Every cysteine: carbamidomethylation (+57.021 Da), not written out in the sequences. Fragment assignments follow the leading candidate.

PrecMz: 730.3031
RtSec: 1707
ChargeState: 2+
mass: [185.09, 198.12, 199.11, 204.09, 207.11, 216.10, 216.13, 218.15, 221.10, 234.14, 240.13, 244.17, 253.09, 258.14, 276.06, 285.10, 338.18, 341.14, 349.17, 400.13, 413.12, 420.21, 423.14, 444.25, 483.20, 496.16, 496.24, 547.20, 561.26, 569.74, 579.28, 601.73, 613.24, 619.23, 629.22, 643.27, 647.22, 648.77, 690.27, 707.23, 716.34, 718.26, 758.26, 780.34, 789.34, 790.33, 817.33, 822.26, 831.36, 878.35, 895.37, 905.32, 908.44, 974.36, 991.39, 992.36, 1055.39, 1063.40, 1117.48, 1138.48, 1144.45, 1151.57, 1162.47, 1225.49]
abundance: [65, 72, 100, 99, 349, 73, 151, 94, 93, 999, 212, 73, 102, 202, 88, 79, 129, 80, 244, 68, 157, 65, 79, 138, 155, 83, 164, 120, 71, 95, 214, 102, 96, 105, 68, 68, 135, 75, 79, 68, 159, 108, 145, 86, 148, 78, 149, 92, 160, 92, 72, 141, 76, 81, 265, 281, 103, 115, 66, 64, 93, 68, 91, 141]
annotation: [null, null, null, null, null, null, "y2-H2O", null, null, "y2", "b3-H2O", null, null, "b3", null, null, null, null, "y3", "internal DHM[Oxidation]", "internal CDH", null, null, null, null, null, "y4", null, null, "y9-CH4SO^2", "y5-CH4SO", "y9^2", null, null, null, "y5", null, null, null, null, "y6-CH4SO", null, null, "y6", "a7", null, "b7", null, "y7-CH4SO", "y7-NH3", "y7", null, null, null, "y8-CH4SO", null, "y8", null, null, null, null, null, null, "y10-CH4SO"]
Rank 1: VASFCDHM[Oxidation]FN[Deamidated]SK (near certain)
Theoretical neutral mass: 1458.5908 Da
Precursor mass error: +0.6 ppm
Bond coverage: 8 of 11
Precursor neutral mass: 1458.592 Da
Residues whose order the peaks leave open: V1-S3, S11-K12

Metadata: The enzyme used for digestion was trypsin. MS/MS on Q Exactive, fragmentation by HCD.